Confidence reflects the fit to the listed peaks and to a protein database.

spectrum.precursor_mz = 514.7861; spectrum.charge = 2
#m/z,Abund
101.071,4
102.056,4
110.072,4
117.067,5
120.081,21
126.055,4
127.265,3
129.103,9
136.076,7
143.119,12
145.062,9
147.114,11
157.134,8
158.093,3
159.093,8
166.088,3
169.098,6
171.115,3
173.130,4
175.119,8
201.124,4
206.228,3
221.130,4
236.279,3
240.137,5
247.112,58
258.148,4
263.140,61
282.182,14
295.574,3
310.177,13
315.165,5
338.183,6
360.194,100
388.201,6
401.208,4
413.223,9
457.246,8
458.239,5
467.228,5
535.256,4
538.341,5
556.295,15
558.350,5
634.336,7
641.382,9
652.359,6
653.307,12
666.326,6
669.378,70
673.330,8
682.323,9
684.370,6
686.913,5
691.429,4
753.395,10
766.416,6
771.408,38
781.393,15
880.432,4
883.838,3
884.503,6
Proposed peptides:
* KQMPALPPF: 99%
PTMs: none
Mass error: +5.0 ppm
Share of listed intensity explained: 46%
Cleavages seen: 5 of 8
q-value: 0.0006
Annotation:
imm Q: 101.07
imm F: 120.08
y1: 166.09
PA internal: 169.10
b2-NH3: 240.14
y2: 263.14
PAL internal: 282.18
y3: 360.19
b3: 388.20
MPAL internal: 413.22
b5: 556.30
a6: 641.38
b6-NH3: 652.36
b6: 669.38

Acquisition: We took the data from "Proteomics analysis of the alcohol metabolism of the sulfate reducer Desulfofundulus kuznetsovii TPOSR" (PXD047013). The sample was taken from Desulfofundulus sp. TPOSR. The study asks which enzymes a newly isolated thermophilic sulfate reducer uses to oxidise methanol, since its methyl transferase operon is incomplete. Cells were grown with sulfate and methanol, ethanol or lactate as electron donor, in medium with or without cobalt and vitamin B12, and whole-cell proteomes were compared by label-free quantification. Experimental condition: strain: TPOSR (DSM 110707); genome: GCF_011393055.1; material: cells; treatment: lactate (20 mM) as electron donor; time: mid-exponential phase. Proteolysis was carried out with trypsin. Fragment spectra were generated by HCD and measured on Orbitrap Exploris 480.